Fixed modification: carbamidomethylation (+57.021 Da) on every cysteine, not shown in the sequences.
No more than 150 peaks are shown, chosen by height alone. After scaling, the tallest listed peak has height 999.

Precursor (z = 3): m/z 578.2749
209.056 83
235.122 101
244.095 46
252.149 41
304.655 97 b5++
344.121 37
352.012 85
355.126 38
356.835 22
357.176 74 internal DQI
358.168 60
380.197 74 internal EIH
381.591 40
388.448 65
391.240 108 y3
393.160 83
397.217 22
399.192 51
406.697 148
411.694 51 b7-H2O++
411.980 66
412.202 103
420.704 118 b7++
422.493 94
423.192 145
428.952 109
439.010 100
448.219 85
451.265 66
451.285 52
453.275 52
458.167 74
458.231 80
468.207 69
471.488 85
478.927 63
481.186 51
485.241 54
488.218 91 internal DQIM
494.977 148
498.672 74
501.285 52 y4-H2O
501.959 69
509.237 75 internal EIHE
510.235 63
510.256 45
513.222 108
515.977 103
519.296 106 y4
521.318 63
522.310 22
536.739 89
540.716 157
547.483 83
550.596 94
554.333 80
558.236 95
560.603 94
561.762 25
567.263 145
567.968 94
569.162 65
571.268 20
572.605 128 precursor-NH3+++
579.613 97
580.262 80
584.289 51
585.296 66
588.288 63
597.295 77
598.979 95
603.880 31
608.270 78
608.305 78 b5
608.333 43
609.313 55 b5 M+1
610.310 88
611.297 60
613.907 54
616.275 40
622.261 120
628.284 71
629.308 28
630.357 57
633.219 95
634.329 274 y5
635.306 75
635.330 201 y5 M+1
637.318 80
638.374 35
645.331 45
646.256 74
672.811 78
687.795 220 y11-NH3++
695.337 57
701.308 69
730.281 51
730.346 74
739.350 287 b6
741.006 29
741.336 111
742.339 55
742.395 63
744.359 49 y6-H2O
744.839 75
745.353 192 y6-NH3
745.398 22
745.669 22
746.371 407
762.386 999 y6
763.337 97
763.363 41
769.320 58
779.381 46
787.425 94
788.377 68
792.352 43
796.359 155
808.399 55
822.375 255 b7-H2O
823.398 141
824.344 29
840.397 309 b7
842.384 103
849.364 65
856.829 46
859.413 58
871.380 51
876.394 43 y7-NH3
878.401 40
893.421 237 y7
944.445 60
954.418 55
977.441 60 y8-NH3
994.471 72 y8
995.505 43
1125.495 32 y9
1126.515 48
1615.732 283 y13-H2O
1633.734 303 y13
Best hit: VEIHEMTMQDQIMK
P(correct): 99%
Modifications: none | Calculated monoisotopic mass: 1731.7994 Da | Mass error: +2.0 ppm | Cleavages seen: 8 of 13 | Protein's organism: Brucella abortus

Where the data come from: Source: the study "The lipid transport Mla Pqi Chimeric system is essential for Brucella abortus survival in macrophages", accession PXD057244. The sample comes from Brucella abortus. Recorded for this sample: material: cell lysate; extract: Strep-tag affinity pull-down of MpcA (MagStrep XT beads). Proteins were cut into peptides with trypsin. Which instrument? timsTOF Pro.